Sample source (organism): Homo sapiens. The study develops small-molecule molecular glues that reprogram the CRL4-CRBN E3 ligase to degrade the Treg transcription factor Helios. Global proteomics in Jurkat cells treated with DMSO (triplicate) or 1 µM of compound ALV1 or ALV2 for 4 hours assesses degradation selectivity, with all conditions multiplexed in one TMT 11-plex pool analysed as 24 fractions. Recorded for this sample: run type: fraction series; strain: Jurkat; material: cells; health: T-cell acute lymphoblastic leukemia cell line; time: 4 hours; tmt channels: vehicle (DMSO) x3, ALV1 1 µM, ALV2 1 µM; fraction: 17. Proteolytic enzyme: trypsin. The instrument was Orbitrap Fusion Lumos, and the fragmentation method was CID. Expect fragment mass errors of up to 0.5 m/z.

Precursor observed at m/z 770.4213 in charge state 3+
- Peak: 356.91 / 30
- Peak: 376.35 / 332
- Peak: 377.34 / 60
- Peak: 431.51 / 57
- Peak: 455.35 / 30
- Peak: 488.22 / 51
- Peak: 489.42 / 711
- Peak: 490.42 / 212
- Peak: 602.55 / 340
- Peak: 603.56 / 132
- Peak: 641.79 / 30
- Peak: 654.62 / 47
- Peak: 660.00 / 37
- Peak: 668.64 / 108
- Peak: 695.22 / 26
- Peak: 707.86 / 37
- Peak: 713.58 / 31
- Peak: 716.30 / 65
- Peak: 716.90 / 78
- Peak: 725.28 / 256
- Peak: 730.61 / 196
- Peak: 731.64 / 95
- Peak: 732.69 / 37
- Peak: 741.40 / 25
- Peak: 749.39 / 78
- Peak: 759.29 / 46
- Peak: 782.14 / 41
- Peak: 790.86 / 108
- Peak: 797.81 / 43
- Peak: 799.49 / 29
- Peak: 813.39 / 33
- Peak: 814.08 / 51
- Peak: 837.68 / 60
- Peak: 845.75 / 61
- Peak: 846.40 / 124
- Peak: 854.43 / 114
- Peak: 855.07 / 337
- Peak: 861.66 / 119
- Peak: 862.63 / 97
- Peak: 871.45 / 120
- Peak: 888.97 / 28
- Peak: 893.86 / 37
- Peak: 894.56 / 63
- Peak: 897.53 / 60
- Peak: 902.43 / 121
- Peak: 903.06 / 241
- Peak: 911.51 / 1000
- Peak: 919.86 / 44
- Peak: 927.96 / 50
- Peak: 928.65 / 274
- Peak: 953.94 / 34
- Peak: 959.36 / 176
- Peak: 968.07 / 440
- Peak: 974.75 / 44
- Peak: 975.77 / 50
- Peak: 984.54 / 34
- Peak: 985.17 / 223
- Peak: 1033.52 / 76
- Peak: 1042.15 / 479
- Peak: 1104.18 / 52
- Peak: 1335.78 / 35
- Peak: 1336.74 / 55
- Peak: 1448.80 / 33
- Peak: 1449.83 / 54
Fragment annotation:
- 376.35: y1 +K[TMT6plex]
- 489.42: y2 +L
- 602.55: y3 +L
- 730.61: y4 +Q
- 861.66: y5 +M
- 431.51: y5²⁺
- 974.75: y6 +L
- 871.45: y13²⁺
- 984.54: y15²⁺ +LN
- 455.35: b4
- 813.39: b7 +NDE
- 1335.78: b12
- 668.64: b12²⁺
- 1448.80: b13 +L
- 725.28: b13²⁺
- 790.86: b14²⁺ +M
- 854.43: b15²⁺ +Q
- 713.58: y4-NH3
- 902.43: b16-H2O²⁺ or b16-NH3²⁺
- 377.34: y1 M+1
- 490.42: y2 M+1
- 603.56: y3 M+1
- 731.64: y4 M+1
Call: NLNLNDESQHGLLMQLLK[TMT6plex]
P(correct): 99%
Modified residues: a TMT 6/10/11-plex tag on K18
Chemical formula: C97[13C]4H170N27[15N]O31S
Theoretical neutral mass: 2308.2412 Da
Matched intensity: 41%
Cleavages seen: 10 of 17
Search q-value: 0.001
From protein: Exportin-7 (XPO7, Q9UIA9)
Species: Homo sapiens
Order taken from the database: N1-N3, D6-E7, S8-L12